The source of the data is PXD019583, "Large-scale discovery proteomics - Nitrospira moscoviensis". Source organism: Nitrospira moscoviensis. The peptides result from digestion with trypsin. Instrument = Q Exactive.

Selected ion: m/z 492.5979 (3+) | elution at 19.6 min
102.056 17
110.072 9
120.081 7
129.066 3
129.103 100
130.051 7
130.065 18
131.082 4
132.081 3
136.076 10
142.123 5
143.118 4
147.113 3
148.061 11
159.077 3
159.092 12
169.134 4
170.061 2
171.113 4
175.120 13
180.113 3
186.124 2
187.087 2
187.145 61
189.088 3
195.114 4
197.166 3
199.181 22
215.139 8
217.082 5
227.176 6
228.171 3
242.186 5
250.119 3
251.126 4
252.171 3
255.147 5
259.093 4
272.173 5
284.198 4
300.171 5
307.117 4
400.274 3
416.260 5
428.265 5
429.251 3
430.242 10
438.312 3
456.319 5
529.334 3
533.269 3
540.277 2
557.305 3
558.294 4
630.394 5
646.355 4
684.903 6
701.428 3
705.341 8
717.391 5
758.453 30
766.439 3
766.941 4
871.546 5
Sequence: TIKLWEGGVKSEE - 0.90
PTMs: none | Theoretical neutral mass: 1474.7668 Da | Precursor mass error: +3.5 ppm | Intensity explained: 27% | Bonds covered: 4 of 12 | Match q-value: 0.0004 | Species: Nitrospira moscoviensis | Residues whose order the peaks leave open: T1-I2, K3-L4, W5-E6, G7-E12
Labelled peaks: 102.056: Imm-E, 130.051: y1-H2O, 148.061: y1, 159.092: Imm-W, 187.145: a2, 215.139: b2, 259.093: y2-H2O, 428.265: internal KLW, 438.312: b4-H2O, 456.319: b4, 557.305: internal KLWE, 705.341: y7
Probably co-isolated: ILGATIVAAR/2 at m/z 492.82, with 175.120: y1, 227.176: b2, 284.198: b3, 416.260: y4, 630.394: y6, 701.428: y7, 758.453: y8